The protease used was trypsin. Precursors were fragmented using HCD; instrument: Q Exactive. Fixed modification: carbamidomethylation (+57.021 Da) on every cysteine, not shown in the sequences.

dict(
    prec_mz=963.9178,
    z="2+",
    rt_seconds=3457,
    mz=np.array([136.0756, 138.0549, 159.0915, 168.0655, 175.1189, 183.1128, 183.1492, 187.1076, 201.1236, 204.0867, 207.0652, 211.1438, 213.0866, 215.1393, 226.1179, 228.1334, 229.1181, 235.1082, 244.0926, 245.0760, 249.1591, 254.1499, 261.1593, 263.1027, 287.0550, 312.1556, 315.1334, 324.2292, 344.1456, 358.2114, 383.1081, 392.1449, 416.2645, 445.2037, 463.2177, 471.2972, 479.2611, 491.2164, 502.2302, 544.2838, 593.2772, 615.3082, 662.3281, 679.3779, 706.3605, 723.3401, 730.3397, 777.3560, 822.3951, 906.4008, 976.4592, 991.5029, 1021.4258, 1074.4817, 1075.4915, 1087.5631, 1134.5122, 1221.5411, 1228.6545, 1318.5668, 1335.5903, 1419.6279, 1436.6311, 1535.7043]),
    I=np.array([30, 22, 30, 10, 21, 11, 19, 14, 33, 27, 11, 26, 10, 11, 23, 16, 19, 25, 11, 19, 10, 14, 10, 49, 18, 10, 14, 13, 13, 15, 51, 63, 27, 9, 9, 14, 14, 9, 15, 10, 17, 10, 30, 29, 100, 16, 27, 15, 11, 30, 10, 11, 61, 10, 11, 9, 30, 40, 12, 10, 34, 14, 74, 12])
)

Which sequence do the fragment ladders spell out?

The precursor at m/z 963.9178, charge 2+, has a neutral mass of 1925.821 Da.

Reading from the C-terminal end, the y series starts at water plus a proton (19.018):
y1 175.1189: +156.1011 = R
y3 416.2645: +241.1456 = perhaps L/I + Q (order unknown)
y5 662.3281: +246.0636 = perhaps D + M (order unknown)
y6 777.3560: +115.0279 = D
y7 906.4008: +129.0448 = E
y8 1021.4258: +115.0250 = D
y9 1134.5122: +113.0864 = L/I
y10 1221.5411: +87.0289 = S
y11 1335.5903: +114.0492 = N
y12 1436.6311: +101.0408 = T
y13 1535.7043: +99.0732 = V
From: last y ion; to: whole peptide (MH+); difference: 391.12 = residues left unassigned

The b series is read from the N-terminus and starts from a proton (1.007):
b2 263.1027: +262.0954 = perhaps D + F, or M + M (order unknown)
b3 392.1449: +129.0422 = E
b4 491.2164: +99.0715 = V

Result: [262.0954]EVTNSLDED[246.0636][241.1456]R, incomplete where a mass is shown. Any L could be I.

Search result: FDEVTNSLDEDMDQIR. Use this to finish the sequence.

FD weighs 262.095, for the gap of 262.0954.
MD weighs 246.067, for the gap of 246.0636.
QI weighs 241.143, for the gap of 241.1456.
The peptide's calculated mass is 1925.831 Da.

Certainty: high
Fragment ions: y1 (175.1189), a2 (235.1082), b2 (263.1027), int(DEV) (344.1456), b3 (392.1449), y3 (416.2645), a4 (463.2177), b4 (491.2164), y5 (662.3281), y6 (777.3560), y7 (906.4008), y8 (1021.4258), y9 (1134.5122), y10 (1221.5411), y11-NH3 (1318.5668), y11 (1335.5903), y12 (1436.6311), y13 (1535.7043)